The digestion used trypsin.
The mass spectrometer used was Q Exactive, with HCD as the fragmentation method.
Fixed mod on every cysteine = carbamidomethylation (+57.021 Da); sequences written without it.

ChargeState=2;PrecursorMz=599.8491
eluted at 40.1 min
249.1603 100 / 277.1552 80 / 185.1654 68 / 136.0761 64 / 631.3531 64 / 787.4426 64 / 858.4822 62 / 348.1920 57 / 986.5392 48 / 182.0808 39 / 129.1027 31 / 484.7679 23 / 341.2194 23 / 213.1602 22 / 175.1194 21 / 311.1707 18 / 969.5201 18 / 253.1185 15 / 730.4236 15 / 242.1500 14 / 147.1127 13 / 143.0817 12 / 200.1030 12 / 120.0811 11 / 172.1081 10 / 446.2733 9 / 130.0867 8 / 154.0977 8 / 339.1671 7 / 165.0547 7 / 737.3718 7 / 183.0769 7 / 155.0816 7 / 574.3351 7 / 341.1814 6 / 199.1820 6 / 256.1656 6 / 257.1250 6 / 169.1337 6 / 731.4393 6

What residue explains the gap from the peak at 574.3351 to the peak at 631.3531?
Observed 57.0180, residue mass 57.0215, matched to glycine (G).

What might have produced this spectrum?
VIQAGVGQSLAR, probability 0.99

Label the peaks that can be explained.
172.1081 → QA-CO internal
175.1194 → y1
185.1654 → a2
200.1030 → QA internal
213.1602 → b2
242.1500 → IQ internal
257.1250 → QAG internal
341.2194 → b3
446.2733 → y4
484.7679 → y10-H2O++
574.3351 → y5
631.3531 → y6
730.4236 → y7
787.4426 → y8
858.4822 → y9
969.5201 → y10-NH3
986.5392 → y10

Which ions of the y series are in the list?
y1, y4, y5, y6, y7, y8, y9 and y10.